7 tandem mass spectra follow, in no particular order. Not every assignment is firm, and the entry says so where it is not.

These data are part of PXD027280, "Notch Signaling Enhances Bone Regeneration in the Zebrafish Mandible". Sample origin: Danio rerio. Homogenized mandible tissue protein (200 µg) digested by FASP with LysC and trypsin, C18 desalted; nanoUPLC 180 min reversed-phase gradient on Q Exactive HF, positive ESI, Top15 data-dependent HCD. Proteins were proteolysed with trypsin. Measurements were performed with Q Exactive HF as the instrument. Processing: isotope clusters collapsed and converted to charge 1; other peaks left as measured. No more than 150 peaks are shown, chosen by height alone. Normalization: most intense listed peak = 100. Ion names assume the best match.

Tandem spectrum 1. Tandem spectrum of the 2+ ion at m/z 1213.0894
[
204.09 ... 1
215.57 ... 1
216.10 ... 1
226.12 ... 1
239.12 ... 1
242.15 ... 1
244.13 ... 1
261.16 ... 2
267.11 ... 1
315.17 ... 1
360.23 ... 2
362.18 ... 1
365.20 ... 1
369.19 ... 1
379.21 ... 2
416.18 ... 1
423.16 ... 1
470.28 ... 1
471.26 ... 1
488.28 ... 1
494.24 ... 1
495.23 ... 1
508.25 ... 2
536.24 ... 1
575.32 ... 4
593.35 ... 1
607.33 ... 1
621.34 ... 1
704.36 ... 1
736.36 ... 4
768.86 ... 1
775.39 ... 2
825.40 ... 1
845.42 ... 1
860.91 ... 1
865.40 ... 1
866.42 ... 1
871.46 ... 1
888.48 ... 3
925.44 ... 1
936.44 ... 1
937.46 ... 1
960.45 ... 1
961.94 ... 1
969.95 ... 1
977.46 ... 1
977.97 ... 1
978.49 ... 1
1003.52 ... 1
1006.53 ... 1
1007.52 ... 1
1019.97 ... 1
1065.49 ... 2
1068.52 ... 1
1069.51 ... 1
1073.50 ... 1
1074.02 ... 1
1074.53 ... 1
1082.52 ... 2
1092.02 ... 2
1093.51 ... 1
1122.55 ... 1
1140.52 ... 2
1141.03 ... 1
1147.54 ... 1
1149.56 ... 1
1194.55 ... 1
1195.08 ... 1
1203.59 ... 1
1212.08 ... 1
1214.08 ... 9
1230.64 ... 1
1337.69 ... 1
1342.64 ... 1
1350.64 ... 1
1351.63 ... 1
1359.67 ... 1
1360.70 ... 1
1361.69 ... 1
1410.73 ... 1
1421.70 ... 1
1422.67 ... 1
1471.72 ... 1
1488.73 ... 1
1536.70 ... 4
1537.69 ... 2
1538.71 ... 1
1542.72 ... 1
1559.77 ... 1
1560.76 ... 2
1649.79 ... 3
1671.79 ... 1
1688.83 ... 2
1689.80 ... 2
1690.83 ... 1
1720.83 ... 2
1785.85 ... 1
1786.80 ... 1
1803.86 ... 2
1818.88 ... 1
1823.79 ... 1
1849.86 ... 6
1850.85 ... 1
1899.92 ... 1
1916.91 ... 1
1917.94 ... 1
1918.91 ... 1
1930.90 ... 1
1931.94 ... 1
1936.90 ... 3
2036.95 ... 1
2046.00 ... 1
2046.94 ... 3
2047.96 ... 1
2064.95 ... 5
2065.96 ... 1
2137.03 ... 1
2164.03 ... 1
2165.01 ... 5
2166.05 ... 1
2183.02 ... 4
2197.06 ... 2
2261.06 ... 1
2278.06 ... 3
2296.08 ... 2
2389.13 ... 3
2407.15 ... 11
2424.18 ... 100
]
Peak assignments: y2 (261.16), y3 (360.23), y4 (488.28), y5 (575.32), y6 (704.36), y7 (775.39), y8 (888.48), y9 (1003.52), y11 (1230.64), y12 (1359.67), y13 (1488.73), y14 (1559.77), y15 (1688.83), y16 (1803.86), y17 (1916.91), y18 (2046.00), y19 (2183.02), y19++ (1092.02), b2 (242.15), b3 (379.21), b4 (508.25), b5 (621.34), b6 (736.36), b7 (865.40), b8 (936.44), b9 (1065.49), b10 (1194.55), b11 (1350.64), b12 (1421.70), b13 (1536.70), b13++ (768.86), b14 (1649.79), b14++ (825.40), b15 (1720.83), b15++ (860.91), b16 (1849.86), b16++ (925.44), b17 (1936.90), b18 (2064.95), b19 (2164.03), b19++ (1082.52), b20 (2278.06), y2-NH3 (244.13), y4-H2O (470.28), y4-NH3 (471.26), y8-NH3 (871.46), y12-NH3 (1342.64), y13-NH3 (1471.72), y14-NH3 (1542.72), y15-NH3 (1671.79), y16-H2O (1785.85), y16-NH3 (1786.80), y17-NH3 (1899.92), y19-H2O (2165.01), y20-NH3++ (1147.54), b3-NH3 (362.18), b17-H2O (1918.91), b17-NH3++ (960.45), b18-H2O (2046.94), b19-H2O++ (1073.50), b19-NH3++ (1074.02), b20-NH3 (2261.06), a5 (593.35), a18 (2036.95), precursor-H2O++ (1203.59), precursor (2424.18), int(SQV) (315.17), int(AESQ) (416.18), b19-NH3++ isotope (1074.53), b13 isotope (1537.69), b16 isotope (1850.85), b18-H2O isotope (2047.96), b18 isotope (2065.96)
Candidate sequences: {"LQHELDEAEERADIAESQVNK selected as M+1": "tentative, 60%", "IQHELDEAEERADIAESQVNK selected as M+1": "tentative, 40%"}

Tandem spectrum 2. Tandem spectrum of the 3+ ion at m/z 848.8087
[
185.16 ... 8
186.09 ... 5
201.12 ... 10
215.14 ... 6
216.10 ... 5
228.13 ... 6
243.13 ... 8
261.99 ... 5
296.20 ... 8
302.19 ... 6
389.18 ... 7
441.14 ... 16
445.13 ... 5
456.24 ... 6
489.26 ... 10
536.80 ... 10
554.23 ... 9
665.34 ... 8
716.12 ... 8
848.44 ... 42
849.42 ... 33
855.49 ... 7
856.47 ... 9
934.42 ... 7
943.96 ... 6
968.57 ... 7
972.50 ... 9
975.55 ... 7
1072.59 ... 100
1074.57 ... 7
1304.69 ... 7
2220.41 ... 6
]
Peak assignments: y9 (975.55), y10 (1072.59), y10++ (536.80), y12 (1304.69), b2 (201.12), b8 (855.49), b9 (968.57), int(LE-CO) (215.14), int(TN) (216.10), int(NI) (228.13), int(LE) (243.13)
Candidate sequences: {"LSTNIQVVLLSATMPADVLEVTTK selected as M+1": "good, 90%"}
Protein match: RNA helicase (eif4a2, F1R166)
Location: 208-231
Species: Danio rerio

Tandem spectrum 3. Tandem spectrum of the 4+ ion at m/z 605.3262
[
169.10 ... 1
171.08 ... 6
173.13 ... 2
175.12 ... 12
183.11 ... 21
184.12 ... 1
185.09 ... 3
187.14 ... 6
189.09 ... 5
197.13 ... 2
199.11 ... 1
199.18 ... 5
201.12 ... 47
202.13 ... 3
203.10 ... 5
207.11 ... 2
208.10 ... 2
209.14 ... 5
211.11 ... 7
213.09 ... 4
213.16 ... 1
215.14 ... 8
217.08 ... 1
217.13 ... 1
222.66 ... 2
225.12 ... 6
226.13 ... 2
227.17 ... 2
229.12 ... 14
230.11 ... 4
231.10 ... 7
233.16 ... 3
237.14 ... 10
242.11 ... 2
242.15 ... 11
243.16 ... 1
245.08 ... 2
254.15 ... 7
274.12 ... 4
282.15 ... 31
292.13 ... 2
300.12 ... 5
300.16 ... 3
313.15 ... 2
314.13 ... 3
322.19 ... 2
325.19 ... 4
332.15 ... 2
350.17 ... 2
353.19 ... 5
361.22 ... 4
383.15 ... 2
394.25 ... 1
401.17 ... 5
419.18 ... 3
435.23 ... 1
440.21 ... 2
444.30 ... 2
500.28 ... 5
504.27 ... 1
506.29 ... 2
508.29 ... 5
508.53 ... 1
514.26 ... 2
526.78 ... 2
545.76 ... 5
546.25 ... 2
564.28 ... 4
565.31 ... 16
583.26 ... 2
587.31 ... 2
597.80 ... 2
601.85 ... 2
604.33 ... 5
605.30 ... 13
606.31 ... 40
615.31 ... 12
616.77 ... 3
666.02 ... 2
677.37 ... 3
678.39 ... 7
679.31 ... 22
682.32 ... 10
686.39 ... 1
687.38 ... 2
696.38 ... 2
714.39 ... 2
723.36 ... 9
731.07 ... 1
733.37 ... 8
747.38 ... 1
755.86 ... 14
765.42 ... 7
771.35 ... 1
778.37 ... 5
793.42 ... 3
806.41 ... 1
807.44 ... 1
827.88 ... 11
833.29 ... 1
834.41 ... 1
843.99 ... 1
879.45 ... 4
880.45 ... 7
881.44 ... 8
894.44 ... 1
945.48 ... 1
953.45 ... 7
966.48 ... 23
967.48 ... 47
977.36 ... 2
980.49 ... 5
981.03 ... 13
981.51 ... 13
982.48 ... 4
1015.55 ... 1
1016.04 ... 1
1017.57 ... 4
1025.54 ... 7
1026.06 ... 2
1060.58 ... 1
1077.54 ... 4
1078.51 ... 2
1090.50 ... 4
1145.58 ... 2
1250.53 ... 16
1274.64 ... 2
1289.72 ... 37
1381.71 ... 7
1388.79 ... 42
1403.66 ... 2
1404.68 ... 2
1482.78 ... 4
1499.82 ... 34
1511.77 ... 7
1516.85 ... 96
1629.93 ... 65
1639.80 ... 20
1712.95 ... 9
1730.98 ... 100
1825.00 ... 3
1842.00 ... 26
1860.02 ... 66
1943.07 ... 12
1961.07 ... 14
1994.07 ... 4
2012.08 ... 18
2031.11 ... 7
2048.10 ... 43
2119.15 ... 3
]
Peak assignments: y1 (175.12), y3 (444.30), y3++ (222.66), y6++ (394.25), y8 (1017.57), y9++ (601.85), y10 (1289.72), y11 (1388.79), y12 (1516.85), y12+++ (506.29), y13 (1629.93), y14 (1730.98), y15 (1860.02), y16 (1961.07), y16++ (981.03), y17 (2048.10), y18 (2119.15), b2 (229.12), b3 (300.16), y8-H2O++ (500.28), y11-NH3++ (686.39), y12-NH3 (1499.82), y15-H2O (1842.00), y16-H2O (1943.07), y17-H2O++ (1015.55), y17-NH3++ (1016.04), b2-H2O (211.11), b3-H2O (282.15), b4-H2O (353.19), b5-H2O (440.21), b8-H2O (771.35), a2 (201.12), int(ST-H2O) (171.08), int(TI-CO) (187.14), int(ST) (189.09), int(TI-H2O) (197.13), int(TE-CO) (203.10), int(TE-H2O) (213.09), int(TI) (215.14), int(AAS) (230.11), int(TE) (231.10), int(IQ) (242.15), int(TET-H2O) (314.13), int(TET) (332.15), int(STET) (419.18), a2 isotope (202.13), int(IQ) isotope (243.16)
Candidate sequences: {"EVAASTETIQVSK(+57.02)TELTELRR": "fair, 70%", "something else": "speculative, 30%"}

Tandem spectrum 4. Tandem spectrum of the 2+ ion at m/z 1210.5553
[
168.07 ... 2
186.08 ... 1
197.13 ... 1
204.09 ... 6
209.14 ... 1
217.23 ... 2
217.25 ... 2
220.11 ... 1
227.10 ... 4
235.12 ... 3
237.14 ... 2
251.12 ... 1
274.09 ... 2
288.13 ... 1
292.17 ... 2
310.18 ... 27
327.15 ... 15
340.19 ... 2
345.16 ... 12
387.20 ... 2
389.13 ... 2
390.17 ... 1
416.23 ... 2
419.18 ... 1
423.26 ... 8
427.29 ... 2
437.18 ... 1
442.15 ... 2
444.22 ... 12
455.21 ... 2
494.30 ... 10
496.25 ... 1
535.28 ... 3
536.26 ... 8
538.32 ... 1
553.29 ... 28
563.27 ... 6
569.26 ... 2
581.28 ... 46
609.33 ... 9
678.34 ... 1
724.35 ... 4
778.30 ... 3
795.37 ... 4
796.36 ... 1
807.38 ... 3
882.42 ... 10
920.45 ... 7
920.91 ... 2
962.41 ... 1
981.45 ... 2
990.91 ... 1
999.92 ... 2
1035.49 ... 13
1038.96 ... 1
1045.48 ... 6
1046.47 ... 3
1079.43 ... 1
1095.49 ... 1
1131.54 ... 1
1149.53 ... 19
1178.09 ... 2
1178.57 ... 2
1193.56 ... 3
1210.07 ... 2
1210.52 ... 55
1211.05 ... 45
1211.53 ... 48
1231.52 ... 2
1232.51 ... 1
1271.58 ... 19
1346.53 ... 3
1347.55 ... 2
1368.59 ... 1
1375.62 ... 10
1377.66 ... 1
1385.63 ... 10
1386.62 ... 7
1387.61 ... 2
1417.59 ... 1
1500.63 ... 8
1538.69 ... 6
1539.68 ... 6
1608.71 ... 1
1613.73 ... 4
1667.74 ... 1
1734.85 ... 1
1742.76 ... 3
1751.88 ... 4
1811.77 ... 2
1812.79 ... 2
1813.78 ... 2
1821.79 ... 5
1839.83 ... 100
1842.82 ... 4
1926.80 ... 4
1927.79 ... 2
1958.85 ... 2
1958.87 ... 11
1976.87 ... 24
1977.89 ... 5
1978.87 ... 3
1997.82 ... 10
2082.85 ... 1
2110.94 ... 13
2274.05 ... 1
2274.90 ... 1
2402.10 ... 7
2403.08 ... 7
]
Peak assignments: -
Candidate sequences: unassigned

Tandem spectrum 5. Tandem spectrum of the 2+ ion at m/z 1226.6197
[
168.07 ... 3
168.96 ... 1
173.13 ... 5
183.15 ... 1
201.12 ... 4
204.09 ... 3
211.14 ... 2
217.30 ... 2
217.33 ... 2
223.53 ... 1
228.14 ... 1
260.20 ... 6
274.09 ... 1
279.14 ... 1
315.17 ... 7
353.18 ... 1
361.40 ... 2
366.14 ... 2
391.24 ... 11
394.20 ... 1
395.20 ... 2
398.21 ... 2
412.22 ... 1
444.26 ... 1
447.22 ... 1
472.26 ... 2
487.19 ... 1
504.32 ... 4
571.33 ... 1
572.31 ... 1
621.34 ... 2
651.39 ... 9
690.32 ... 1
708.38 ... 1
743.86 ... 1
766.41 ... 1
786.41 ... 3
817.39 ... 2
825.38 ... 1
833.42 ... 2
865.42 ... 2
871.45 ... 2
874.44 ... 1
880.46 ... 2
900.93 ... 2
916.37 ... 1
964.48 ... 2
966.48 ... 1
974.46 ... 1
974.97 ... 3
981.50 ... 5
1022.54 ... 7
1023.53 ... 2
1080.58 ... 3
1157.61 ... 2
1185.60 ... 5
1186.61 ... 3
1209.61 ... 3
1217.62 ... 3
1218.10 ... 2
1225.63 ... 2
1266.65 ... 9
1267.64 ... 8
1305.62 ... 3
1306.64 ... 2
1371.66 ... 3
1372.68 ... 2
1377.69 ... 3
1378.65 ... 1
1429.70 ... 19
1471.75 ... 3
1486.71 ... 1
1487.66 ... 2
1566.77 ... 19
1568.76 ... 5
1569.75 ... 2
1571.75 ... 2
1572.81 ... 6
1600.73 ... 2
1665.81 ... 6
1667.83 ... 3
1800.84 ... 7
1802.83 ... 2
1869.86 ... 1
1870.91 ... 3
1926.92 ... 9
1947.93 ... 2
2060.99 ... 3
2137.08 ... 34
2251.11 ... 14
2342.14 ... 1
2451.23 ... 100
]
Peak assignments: y2 (260.20), y3 (391.24), y4 (504.32), y5 (651.39), y6 (766.41), y7 (880.46), y8 (981.50), y9 (1080.58), y10 (1209.61), y11 (1266.65), y12 (1429.70), y13 (1566.77), y14 (1665.81), y14++ (833.42), y17 (1926.92), y19 (2137.08), y20 (2251.11), b2 (201.12), b3 (315.17), b4 (412.22), b8 (786.41), b10 (1022.54), b11 (1185.60), b13 (1371.66), b15 (1571.75), b17 (1800.84), b17++ (900.93), b18 (1947.93), b18++ (974.46), b19 (2060.99), y8-NH3 (964.48), b4-H2O (394.20), b4-NH3 (395.20), b7-H2O (621.34), b16-H2O (1667.83), a2 (173.13), a11 (1157.61), precursor-NH3++ (1217.62), precursor (2451.23), int(PL-CO) (183.15), int(PL) (211.14), int(IN) (228.14), int(HYGE) (487.19)
Candidate sequences: {"SINPLGGFVHYGEVTNDFLMLK selected as M+1": "firm, 99%"}
Protein match: Large ribosomal subunit protein uL3 (rpl3, Q6Q418)
Location: 313-334
Species: Danio rerio

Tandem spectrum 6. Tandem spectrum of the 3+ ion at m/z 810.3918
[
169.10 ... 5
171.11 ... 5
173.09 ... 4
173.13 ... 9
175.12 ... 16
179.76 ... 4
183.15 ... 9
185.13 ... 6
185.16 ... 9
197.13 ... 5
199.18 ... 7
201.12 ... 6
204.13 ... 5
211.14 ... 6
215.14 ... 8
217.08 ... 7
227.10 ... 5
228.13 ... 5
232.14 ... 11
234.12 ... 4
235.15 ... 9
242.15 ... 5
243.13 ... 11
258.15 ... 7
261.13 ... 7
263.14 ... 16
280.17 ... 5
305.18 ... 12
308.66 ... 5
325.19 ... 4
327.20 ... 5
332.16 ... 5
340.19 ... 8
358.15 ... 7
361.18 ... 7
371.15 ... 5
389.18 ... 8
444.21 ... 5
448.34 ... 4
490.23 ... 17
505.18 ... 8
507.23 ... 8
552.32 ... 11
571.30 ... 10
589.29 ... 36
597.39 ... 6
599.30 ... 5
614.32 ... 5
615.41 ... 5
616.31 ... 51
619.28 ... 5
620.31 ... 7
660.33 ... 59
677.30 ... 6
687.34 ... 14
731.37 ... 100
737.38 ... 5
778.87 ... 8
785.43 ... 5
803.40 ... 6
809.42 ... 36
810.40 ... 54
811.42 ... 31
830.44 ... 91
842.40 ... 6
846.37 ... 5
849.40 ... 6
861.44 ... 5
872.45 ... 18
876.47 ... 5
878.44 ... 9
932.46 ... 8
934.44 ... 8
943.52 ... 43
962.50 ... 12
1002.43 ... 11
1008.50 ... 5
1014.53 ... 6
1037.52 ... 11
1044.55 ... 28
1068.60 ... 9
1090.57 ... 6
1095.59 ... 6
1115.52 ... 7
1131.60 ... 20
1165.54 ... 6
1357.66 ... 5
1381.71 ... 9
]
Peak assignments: y1 (175.12), y2 (232.14), y3 (361.18), y4 (490.23), y5 (589.29), y6 (660.33), y7 (731.37), y8 (830.44), y9 (943.52), y11 (1131.60), int(VA) (171.11), int(LS-CO) (173.13), int(TI-H2O) (197.13), int(LS) (201.12), int(TI) (215.14), int(SE) (217.08), int(VAA) (242.15)
Candidate sequences: {"SASEMVLSDDNFSTIVAAVEEGR selected as M+2": "good, 85%", "something else": "speculative, 15%"}
Protein match: Calcium-transporting ATPase (atp2a3, A0A2R8QJH4)
Location: 726-748
Species: Danio rerio

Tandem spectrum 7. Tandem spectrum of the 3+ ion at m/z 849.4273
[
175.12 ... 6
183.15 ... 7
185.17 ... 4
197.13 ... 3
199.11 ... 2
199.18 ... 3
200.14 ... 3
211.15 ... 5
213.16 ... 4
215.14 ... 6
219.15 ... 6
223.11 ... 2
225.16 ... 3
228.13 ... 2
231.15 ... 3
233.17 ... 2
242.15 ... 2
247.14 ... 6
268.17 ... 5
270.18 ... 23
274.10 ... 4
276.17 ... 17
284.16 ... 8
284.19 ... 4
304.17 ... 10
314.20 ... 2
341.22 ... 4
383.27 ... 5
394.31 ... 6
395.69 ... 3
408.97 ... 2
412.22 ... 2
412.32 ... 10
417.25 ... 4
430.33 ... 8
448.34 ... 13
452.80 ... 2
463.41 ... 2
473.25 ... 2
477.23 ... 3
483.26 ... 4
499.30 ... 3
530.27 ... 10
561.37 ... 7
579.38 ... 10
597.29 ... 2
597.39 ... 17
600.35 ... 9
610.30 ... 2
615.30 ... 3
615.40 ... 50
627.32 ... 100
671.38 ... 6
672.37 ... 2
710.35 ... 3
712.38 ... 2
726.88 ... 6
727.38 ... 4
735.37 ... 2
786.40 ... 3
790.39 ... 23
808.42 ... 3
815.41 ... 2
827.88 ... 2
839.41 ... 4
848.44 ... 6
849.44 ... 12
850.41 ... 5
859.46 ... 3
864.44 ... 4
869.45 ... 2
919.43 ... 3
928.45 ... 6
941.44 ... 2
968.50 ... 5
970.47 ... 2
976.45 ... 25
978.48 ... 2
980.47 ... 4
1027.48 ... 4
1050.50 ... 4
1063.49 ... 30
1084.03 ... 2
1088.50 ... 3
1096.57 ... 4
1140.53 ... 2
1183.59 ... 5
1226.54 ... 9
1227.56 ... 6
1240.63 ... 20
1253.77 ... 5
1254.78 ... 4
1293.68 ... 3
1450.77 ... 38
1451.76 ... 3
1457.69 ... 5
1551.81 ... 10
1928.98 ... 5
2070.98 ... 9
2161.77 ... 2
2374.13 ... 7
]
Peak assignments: y1 (175.12), y4 (473.25), y5 (530.27), y6 (627.32), y7 (790.39), y7++ (395.69), y8 (919.43), y9 (976.45), y10 (1063.49), y11 (1226.54), y6-NH3 (610.30), b3-H2O (284.16), b7-NH3 (712.38), b8-NH3 (859.46), b14-NH3 (1551.81), int(SGE) (274.10), int(LIN) (341.22), int(FLTD) (477.23)
Candidate sequences: {"STLINSLFLTDLYSGEYPGPSNR selected as M+2": "fair, 70%", "STLIN(+0.98)SLFLTDLYSGEYPGPSNR selected as M+1": "speculative, 20%"}
Protein match: Septin-7 (septin7b, Q4V8R9)
Location: 58-80
Species: Danio rerio